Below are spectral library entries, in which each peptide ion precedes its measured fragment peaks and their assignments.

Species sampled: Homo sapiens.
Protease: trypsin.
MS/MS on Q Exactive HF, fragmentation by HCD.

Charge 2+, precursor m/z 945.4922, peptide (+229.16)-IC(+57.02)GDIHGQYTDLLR
* 110.072; 28 "Imm-H"
* 112.087; 3 "Imm-R-NH3"
* 116.071; 4
* 136.076; 4 "Imm-Y"
* 138.055; 3
* 155.126; 3
* 156.113; 2
* 158.092; 7 "y(1)-NH3"
* 166.061; 2
* 173.150; 5
* 175.119; 39 "y(1)"
* 175.156; 2
* 176.160; 3
* 176.166; 2
* 186.087; 5 "internal GQ"
* 186.153; 8
* 188.160; 6
* 195.088; 5 "internal HG"
* 199.180; 4 "internal LL-CO"
* 208.409; 3
* 208.418; 7
* 208.424; 7
* 227.175; 2 "internal LL"
* 229.118; 2 "internal DI"
* 229.167; 3
* 230.170; 90 "whole tag"
* 230.177; 15
* 248.181; 3
* 251.150; 6 "internal IH"
* 265.119; 2 "internal YT"
* 271.177; 7 "y(2)-NH3"
* 288.203; 4 "y(2)"
* 305.136; 2
* 308.172; 3 "internal IHG"
* 315.259; 25 "a(1)"
* 323.146; 2 "internal HGQ"
* 333.086; 10 "internal C(+57.02)GD"
* 343.254; 24 "b(1)"
* 349.150; 3 "internal GQY"
* 359.212; 2
* 366.250; 2
* 376.276; 2
* 380.145; 4 "internal YTD"
* 401.287; 47 "y(3)"
* 418.176; 2
* 436.231; 3 "internal IHGQ"
* 446.171; 2 "internal C(+57.02)GDI"
* 446.246; 2
* 463.242; 10
* 475.290; 4 "a(2)"
* 491.752; 10 "b(7)++"
* 499.288; 3 "y(4)-NH3"
* 500.266; 11
* 503.285; 8 "b(2)"
* 516.315; 5 "y(4)"
* 541.785; 6
* 555.783; 13 "b(8)++"
* 560.307; 5 "b(3)"
* 565.225; 2
* 577.333; 3
* 578.317; 3
* 583.230; 4
* 603.348; 8
* 617.363; 4 "y(5)"
* 623.316; 3
* 637.314; 3 "b(9)++"
* 674.331; 5
* 675.333; 100 "b(4)"
* 678.832; 3 "b(10)-H2O++"
* 696.343; 2
* 697.343; 6
* 702.283; 4
* 736.345; 3 "b(11)-H2O++"
* 745.352; 8 "b(11)++"
* 760.424; 4 "a(5)"
* 780.425; 4 "y(6)"
* 788.417; 26 "b(5)"
* 797.357; 2
* 815.366; 6
* 897.481; 4 "a(6)"
* 925.477; 12 "b(6)"
* 928.454; 3
* 965.505; 15 "y(8)"
* 982.497; 6 "b(7)"
* 1082.561; 2 "a(8)"
* 1085.536; 2 "y(9)-NH3"
* 1102.563; 10 "y(9)"
* 1110.555; 4 "b(8)"
* 1147.448; 3
* 1215.648; 27 "y(10)"
* 1335.571; 2
* 1387.697; 5 "y(12)"
* 1489.697; 6 "b(11)"
* 1547.726; 9 "y(13)"
* 1660.809; 3
* 1714.822; 2
* 1717.845; 3
* 1731.850; 6
* 1732.848; 8
* 1735.854; 13
Posterior probability: 99%

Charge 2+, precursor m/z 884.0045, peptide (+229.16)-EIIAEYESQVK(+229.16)
* 110.072; 14
* 116.071; 3
* 120.081; 6
* 121.029; 5
* 124.087; 29
* 136.076; 15 "Imm-Y"
* 138.055; 14
* 149.060; 6
* 155.082; 4
* 159.092; 4
* 167.082; 3
* 173.150; 8
* 175.119; 8
* 175.156; 4
* 176.160; 7
* 176.166; 14
* 183.149; 3
* 185.127; 9
* 186.153; 6
* 188.160; 7
* 188.166; 8
* 198.076; 11
* 201.123; 3
* 208.467; 12
* 216.098; 3
* 226.119; 4
* 227.103; 4
* 230.170; 100 "whole tag"
* 230.177; 57
* 235.119; 5
* 263.114; 4
* 269.113; 8
* 273.212; 3
* 281.125; 5
* 284.124; 3
* 289.214; 12
* 299.198; 4
* 317.209; 38
* 324.155; 3
* 331.218; 20 "a(1)"
* 358.227; 8
* 359.213; 55 "b(1)"
* 365.239; 5
* 376.276; 41 "y(1)"
* 383.294; 3
* 384.297; 19
* 393.234; 15
* 402.298; 17
* 429.252; 3
* 430.293; 13
* 442.249; 7
* 444.302; 12 "a(2)"
* 448.276; 3
* 470.759; 10
* 472.297; 36 "b(2)"
* 475.344; 10 "y(2)"
* 490.288; 6
* 491.261; 4
* 497.381; 13
* 526.319; 4
* 542.364; 4
* 547.345; 4
* 557.387; 5 "a(3)"
* 575.377; 5
* 585.381; 28 "b(3)"
* 589.359; 4
* 603.373; 7
* 603.404; 5 "y(3)"
* 612.408; 3
* 639.404; 5
* 642.406; 3
* 656.418; 17 "b(4)"
* 690.435; 12 "y(4)"
* 704.421; 9
* 732.414; 18
* 757.464; 5 "a(5)"
* 770.443; 3
* 785.461; 20 "b(5)"
* 810.463; 3
* 818.409; 5
* 819.412; 12
* 819.479; 5 "y(5)"
* 820.415; 13
* 833.466; 5
* 844.421; 3
* 902.546; 3
* 948.523; 5 "b(6)"
* 982.542; 8 "y(6)"
* 1014.527; 10
* 1077.563; 8 "b(7)"
* 1111.586; 4 "y(7)"
* 1164.604; 5 "b(8)"
* 1182.620; 8 "y(8)"
* 1240.625; 8
* 1295.705; 3 "y(9)"
* 1319.661; 4
* 1337.678; 17
* 1508.801; 3
* 1511.807; 4
* 1608.830; 10
Posterior probability: 99%